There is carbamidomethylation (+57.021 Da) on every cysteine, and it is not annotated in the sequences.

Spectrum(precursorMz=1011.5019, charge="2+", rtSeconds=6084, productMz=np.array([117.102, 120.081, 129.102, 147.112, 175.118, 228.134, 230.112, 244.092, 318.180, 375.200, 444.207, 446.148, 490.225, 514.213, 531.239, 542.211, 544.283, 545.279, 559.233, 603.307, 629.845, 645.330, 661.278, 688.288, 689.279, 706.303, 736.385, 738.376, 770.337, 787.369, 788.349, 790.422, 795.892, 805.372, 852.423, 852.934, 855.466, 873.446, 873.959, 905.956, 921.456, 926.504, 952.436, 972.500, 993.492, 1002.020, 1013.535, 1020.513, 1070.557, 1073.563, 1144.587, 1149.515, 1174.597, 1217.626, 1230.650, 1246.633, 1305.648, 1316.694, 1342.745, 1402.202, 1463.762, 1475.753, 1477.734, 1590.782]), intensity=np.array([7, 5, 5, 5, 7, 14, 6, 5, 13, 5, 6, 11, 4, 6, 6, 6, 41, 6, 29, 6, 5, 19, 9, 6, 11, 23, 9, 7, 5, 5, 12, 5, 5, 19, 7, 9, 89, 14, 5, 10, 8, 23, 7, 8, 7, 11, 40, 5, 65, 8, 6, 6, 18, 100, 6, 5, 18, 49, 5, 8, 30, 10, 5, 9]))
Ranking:
1) DSENLFVFGSAPITPSANR	very high
Mods: none
Elemental formula: C89H136N24O30
Precursor mass error: +1.9 ppm
Backbone bonds with an ion: 11 of 18
Species: Bacteroides intestinalis
Observed mass: 2020.989 Da
Stretches of unproven order: D1-N4, P12-I13, P15-N18
Annotated peaks: 175.118 [y1], 544.283 [y5], 645.330 [y6], 855.466 [y8], 926.504 [y9], 1013.535 [y10], 1070.557 [y11], 1217.626 [y12], 1316.694 [y13], 1463.762 [y14], 446.148 [b4], 559.233 [b5], 706.303 [b6], 805.372 [b7], 952.436 [b8], 542.211 [b5-NH3], 688.288 [b6-H2O], 689.279 [b6-NH3], 787.369 [b7-H2O], 788.349 [b7-NH3], 1149.515 [b11-H2O], 531.239 [a5], 228.134 [internal-NL], 244.092 [internal-EN], 375.200 [internal-NLF], 444.207 [internal-SENL], 120.081 [Imm-F]

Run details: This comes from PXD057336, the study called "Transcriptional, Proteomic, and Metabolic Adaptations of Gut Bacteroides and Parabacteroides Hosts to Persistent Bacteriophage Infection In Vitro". enzyme=trypsin. Data were collected with HCD fragmentation on Orbitrap Exploris 480.